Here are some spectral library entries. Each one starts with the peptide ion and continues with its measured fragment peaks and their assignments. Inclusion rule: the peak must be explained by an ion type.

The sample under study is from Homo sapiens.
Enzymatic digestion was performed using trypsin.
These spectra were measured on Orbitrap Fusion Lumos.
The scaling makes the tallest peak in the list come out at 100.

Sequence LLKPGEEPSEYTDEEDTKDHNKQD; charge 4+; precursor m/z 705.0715
m=199.180;h=98.7 "a2", m=217.081;h=21.3 "internal-SE", m=227.174;h=31.7 "b2", m=244.093;h=24.3 "y2-H2O", m=245.076;h=20.4 "y2-NH3"
m=262.102;h=33.8 "y2", m=284.123;h=29.2 "internal-PGE", m=296.123;h=19.4 "internal-EPS-H2O", m=314.134;h=26.8 "internal-EPS", m=390.199;h=18.1 "y3"
m=413.166;h=97.7 "internal-PGEE", m=493.236;h=32.1 "y8^2", m=615.268;h=22.3 "y10^2", m=641.302;h=37.0 "y5", m=670.789;h=22.7 "y11-H2O^2"
m=679.792;h=36.5 "y11^2", m=684.283;h=29.6 "y17^3", m=684.620;h=49.4 "y17^3 isotope", m=737.308;h=54.8 "y12^2", m=756.323;h=22.8 "y6"
m=767.429;h=87.2 "b7", m=779.326;h=26.3 "y13-NH3^2", m=787.831;h=86.1 "y13^2", m=860.359;h=25.0 "y14-H2O^2", m=864.368;h=27.1 "y22^3"
m=869.363;h=100.0 "y14^2", m=924.875;h=22.3 "y15-H2O^2", m=933.886;h=34.1 "y15^2", m=977.400;h=59.5 "y16^2", m=985.472;h=40.3 "y8"
m=1016.917;h=21.5 "y17-H2O^2", m=1025.925;h=56.8 "y17^2", m=1080.550;h=28.4 "b10", m=1100.493;h=24.1 "y9", m=1229.543;h=20.7 "y10"
ID confidence: confident, 99%

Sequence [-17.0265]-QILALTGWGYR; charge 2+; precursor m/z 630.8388
m=136.075;h=10.0 "immonium Y", m=159.092;h=7.5 "immonium W", m=175.118;h=20.7 "y1", m=187.144;h=10.7 "internal-LT-CO", m=197.128;h=6.4 "a2"
m=199.180;h=4.9 "internal-IL-CO", m=207.112;h=6.3 "b2-H2O", m=215.139;h=13.0 "internal-LT", m=227.174;h=6.6 "internal-IL", m=310.216;h=6.1 "a3"
m=338.207;h=85.4 "b3", m=378.175;h=7.2 "y3-NH3", m=395.203;h=15.3 "y3", m=409.245;h=42.8 "b4", m=581.284;h=12.0 "y4"
m=638.305;h=51.6 "y5", m=739.353;h=100.0 "y6", m=852.434;h=58.4 "y7", m=923.466;h=23.5 "y8"
ID confidence: confident, 99%

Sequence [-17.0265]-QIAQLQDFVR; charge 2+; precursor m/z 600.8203
m=120.080;h=45.3 "immonium F", m=175.118;h=23.1 "y1", m=197.128;h=16.8 "a2", m=200.102;h=44.2 "internal-AQ", m=313.187;h=31.6 "internal-IAQ"
m=421.257;h=20.0 "y3", m=536.281;h=36.5 "y4", m=664.338;h=73.3 "y5", m=777.424;h=100.0 "y6"
ID confidence: confident, 99%